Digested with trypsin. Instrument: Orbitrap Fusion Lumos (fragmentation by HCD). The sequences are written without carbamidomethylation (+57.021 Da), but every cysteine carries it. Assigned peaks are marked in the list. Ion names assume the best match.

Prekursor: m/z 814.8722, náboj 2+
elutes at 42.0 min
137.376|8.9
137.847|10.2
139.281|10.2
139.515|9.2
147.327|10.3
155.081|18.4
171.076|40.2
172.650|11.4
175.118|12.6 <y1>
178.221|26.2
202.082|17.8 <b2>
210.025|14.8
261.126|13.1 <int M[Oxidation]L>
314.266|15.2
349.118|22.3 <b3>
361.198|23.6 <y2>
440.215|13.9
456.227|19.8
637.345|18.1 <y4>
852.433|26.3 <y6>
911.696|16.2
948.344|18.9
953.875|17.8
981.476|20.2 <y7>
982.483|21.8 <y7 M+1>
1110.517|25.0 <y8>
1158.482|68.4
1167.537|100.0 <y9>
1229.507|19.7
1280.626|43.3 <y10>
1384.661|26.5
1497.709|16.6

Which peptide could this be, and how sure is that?
SNM[Oxidation]LGEENTYLWR
Posterior probability: 99%
Other contenders: none

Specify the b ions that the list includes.
b2 and b3.